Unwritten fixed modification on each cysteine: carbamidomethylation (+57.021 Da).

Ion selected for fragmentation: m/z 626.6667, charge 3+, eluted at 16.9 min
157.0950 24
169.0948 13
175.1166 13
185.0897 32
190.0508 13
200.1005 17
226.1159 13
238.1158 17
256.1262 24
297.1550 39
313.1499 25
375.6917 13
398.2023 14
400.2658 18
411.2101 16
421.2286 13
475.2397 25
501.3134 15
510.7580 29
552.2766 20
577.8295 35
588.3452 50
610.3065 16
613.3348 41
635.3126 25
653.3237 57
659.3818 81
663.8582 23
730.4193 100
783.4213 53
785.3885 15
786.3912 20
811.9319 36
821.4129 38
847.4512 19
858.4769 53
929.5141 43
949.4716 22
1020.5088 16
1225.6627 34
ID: SPAGPAATPAQAQAASTPRK
Estimated confidence: good, 85%
Runners-up: PSAGPAATPAQAQAASTPRK (speculative, 15%)
Mods: none | Chemical formula: C79H132N26O27 | Theoretical neutral mass: 1876.9755 Da | Share of listed intensity explained: 83% | Protein: Treacle protein (TCOF1, Q13428) | Location: 967-986 | Organism: Homo sapiens | Measured neutral mass: 1876.978 Da | Order taken from the database: S1-P2, P5-A7, P9-A10, P18-K20
Ions assigned (top candidate): a2 at 157.0950, internal PA at 169.0948, b2 at 185.0897, internal AQ at 200.1005, internal PAG at 226.1159, b3-H2O at 238.1158, b3 at 256.1262, internal PAQ at 297.1550, b4 at 313.1499, internal TPAQ at 398.2023, y3 at 400.2658, y8-NH3^2 at 421.2286, y4 at 501.3134, b7 at 552.2766, y5 at 588.3452, y12^2 at 613.3348, b8-H2O at 635.3126, b8 at 653.3237, y6 at 659.3818, y13^2 at 663.8582, y7 at 730.4193, y16^2 at 783.4213, y17^2 at 811.9319, b10 at 821.4129, y18^2 at 847.4512, y8 at 858.4769, y9 at 929.5141, b11 at 949.4716, b12 at 1020.5088, y12 at 1225.6627

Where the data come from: Sample origin: Homo sapiens. Conditions of this sample: strain: HEK293T; material: cells. The digesting enzyme was trypsin. The technique used to fragment the peptides was HCD.